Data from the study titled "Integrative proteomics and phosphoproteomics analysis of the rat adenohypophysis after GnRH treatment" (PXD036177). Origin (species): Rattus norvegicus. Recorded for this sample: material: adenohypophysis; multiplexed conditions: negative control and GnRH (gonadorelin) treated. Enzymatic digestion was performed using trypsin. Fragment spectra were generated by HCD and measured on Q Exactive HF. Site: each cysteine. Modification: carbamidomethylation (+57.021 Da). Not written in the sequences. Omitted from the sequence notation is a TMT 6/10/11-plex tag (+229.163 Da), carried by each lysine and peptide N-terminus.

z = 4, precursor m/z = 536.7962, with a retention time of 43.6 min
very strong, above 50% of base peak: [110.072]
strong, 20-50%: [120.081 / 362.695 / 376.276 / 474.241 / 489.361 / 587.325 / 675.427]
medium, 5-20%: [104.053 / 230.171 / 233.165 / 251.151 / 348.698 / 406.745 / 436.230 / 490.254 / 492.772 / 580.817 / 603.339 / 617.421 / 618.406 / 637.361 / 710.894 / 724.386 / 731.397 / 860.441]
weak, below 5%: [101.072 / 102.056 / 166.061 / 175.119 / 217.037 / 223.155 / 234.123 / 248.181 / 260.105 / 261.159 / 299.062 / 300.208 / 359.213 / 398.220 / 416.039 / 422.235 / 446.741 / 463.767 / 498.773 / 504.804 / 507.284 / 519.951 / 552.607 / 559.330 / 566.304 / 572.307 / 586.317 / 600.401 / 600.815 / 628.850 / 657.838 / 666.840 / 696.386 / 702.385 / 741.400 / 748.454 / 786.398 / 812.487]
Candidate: EDLHFLFSNHGEIK (confidence 99%)
Theoretical neutral mass: 2143.1468 Da; Intensity explained: 82%; Cleavages seen: 13 of 13; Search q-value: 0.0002; Protein: Small RNA binding exonuclease protection factor La like 1 (Ssbl1, D3ZLH9); Organism: Rattus norvegicus
Interpreted peaks:
376.276  y1
489.361  y2
618.406  y3
675.427  y4
812.487  y5
406.745  y5^2
463.767  y6^2
507.284  y7^2
580.817  y8^2
637.361  y9^2
710.894  y10^2
519.951  y11^3
359.213  b1
474.241  b2
587.325  b3
724.386  b4
362.695  b4^2
436.230  b5^2
492.772  b6^2
566.304  b7^2
666.840  b9^2
552.607  b12^3
498.773  y7-17^2
572.307  y8-17^2
628.850  y9-17^2
702.385  y10-17^2
600.815  b8-18^2
657.838  b9-18^2
559.330  a3
696.386  a4
223.155  int LH-28
233.165  int FL-28
251.151  int LH
261.159  int FL
398.220  int LHF
102.056  Imm-E
110.072  Imm-H
120.081  Imm-F
230.171  whole tag
Another precursor seems to contribute: MELQEMQLK (3+), giving b2 490.254, b3 603.339, y3 617.421, b4 731.397, b5 860.441